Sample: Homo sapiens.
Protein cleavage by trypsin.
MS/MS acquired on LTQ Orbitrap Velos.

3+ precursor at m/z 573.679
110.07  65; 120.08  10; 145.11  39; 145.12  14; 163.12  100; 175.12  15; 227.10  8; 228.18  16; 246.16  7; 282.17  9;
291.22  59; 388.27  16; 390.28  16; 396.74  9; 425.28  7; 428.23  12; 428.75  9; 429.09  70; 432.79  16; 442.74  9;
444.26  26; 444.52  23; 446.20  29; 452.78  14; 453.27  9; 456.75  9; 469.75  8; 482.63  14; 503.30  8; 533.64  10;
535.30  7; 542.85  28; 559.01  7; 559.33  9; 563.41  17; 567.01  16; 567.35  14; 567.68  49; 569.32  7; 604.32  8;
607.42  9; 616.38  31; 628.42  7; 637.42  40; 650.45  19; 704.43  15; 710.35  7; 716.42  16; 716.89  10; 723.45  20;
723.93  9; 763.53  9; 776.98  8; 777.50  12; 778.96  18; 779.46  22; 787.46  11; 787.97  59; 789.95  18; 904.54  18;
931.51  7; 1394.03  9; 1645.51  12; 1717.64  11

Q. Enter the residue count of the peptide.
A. 10 residues.

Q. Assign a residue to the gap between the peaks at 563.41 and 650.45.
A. The gap is 87.04, which matches serine (S), residue mass 87.03.

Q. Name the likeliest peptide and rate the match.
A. [iTRAQ4plex]-EGDK[iTRAQ4plex]HTLSK[iTRAQ4plex]K[iTRAQ4plex] (secure, 99%)

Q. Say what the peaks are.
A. 291.22 is y1, 563.41 is y2, 650.45 is y3, 763.53 is y4, 432.79 is y5²⁺, 637.42 is y7²⁺, 425.28 is y7³⁺, 723.45 is y9²⁺, 482.63 is y9³⁺, 446.20 is b3, 428.23 is b5²⁺, 535.30 is b7²⁺, 628.42 is y7-H2O²⁺, 469.75 is b6-H2O²⁺, 246.16 is a1, 567.68 is p-H2O³⁺, 110.07 is imm. H